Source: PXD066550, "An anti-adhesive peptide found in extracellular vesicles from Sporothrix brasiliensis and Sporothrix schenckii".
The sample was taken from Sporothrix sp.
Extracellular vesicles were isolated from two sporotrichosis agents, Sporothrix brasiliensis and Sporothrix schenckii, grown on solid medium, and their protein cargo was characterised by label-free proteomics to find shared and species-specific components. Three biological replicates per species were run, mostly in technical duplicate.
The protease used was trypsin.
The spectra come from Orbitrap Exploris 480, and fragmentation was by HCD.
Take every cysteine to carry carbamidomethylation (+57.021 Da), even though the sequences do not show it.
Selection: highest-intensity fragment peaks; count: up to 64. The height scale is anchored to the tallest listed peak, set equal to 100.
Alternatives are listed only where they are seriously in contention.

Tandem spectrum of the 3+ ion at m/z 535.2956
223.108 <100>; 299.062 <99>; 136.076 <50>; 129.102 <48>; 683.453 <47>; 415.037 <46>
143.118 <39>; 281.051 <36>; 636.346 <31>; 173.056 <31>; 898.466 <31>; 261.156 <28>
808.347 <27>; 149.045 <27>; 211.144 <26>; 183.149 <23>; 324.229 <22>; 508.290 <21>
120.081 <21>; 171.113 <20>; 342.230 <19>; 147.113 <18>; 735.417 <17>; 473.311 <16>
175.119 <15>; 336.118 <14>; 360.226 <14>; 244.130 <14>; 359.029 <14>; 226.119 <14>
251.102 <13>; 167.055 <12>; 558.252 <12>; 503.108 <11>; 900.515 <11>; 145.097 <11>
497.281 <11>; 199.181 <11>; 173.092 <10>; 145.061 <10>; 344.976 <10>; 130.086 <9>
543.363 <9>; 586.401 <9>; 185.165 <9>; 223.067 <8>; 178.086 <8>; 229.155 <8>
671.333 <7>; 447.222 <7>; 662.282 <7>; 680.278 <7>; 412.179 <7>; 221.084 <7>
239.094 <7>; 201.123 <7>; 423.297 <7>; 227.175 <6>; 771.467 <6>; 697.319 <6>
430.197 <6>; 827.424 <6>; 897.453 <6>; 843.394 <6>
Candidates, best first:
1. SYGDKEQIPLLVNK - firm
Modifications: none
Chemical formula: C72H118N18O23
Monoisotopic mass: 1602.8617 Da
Precursor error: +2.0 ppm
Cleavages seen: 9 of 13
Protein: Transmembrane 9 superfamily member (SEUCBS140593_003534, A0ABP0BFY7)
Residues the ladder does not order: S1-Y2, G3-E6
Peak annotations:
223.108: a2
136.076: imm. Y
129.102: y1-H2O
683.453: y6
261.156: y2
808.347: b7
324.229: int(IPL)
342.230: y6++
147.113: y1
473.311: y4
336.118: int(YGD)
360.226: y3
244.130: y2-NH3
251.102: b2
130.086: y1-NH3
586.401: y5
662.282: b6-H2O
680.278: b6
423.297: int(PLLV)
430.197: int(GDKE)